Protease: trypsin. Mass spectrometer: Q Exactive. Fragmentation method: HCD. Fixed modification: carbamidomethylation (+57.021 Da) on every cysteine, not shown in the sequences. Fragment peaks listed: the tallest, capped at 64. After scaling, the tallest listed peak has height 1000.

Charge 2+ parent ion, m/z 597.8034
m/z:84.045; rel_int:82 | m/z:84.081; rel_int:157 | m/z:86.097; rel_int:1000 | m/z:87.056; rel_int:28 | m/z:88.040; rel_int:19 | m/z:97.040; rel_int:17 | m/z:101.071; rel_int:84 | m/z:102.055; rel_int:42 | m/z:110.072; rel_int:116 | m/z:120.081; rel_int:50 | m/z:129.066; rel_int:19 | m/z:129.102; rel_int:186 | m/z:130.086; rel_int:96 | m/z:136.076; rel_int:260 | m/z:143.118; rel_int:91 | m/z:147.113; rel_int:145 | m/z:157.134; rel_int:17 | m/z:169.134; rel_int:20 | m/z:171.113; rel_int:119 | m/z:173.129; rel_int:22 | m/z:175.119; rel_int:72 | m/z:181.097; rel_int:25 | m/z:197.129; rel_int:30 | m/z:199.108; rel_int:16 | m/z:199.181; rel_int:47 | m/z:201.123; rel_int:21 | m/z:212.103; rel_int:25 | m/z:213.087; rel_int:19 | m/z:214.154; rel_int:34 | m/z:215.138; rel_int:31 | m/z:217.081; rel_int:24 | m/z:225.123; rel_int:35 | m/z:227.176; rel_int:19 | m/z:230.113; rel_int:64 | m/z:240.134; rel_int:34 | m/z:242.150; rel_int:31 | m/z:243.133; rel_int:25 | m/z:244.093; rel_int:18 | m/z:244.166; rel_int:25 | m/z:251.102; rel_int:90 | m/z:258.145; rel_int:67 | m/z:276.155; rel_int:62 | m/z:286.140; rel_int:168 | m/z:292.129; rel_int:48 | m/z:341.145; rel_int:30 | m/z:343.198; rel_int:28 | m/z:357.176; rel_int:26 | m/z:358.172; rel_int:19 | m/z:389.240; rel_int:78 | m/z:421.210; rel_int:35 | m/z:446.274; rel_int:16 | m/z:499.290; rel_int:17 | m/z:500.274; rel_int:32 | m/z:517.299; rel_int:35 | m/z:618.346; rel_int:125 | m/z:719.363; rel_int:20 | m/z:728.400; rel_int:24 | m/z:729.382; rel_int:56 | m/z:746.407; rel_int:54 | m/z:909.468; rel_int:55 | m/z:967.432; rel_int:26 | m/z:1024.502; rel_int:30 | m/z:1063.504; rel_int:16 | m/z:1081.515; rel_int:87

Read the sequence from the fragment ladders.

A precursor at m/z 597.8034 with charge 2+ means a neutral mass of 1193.592 Da.

From the C-terminus, the y series, with water plus one proton (19.018) as its origin:
y1 147.113: +128.095 = K
y2 276.155: +129.042 = E
y3 389.240: +113.085 = L/I
y4 517.299: +128.059 = Q
y5 618.346: +101.047 = T
y6 746.407: +128.061 = Q
y7 909.468: +163.061 = Y
y8 1024.502: +115.034 = D
y9 1081.515: +57.013 = G
Taking the last y ion from MH+ leaves 113.08 = L/I

b-ion ladder, read starting at the N-terminus, from a single proton (1.007):
b2 171.113: +170.106 = a mass that would fit A + V, or G + L/I
b3 286.140: +115.027 = D

So the match is LGDYQTQLEK, and its mass works out to 1193.593 Da. These steps cannot tell L from I.

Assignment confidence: 0.99
Fragment matches:
Imm-E-H2O 84.045
Imm-K-NH3 84.081
Imm-L/I 86.097
Imm-D 88.040
Imm-Q 101.071
Imm-E 102.055
y1-H2O 129.102
y1-NH3 130.086
Imm-Y 136.076
a2 143.118
y1 147.113
b2 171.113
internal QT-H2O 212.103
internal QL-CO 214.154
internal LE-CO 215.138
internal LE-H2O 225.123
internal QT 230.113
internal QL 242.150
internal LE 243.133
a3 258.145
y2 276.155
b3 286.140
internal YQ 292.129
internal TQL 343.198
internal QTQ 358.172
y3 389.240
y4-H2O 499.290
y4-NH3 500.274
y4 517.299
y5 618.346
y6-H2O 728.400
y6-NH3 729.382
y6 746.407
y7 909.468
y8 1024.502
y9-H2O 1063.504
y9 1081.515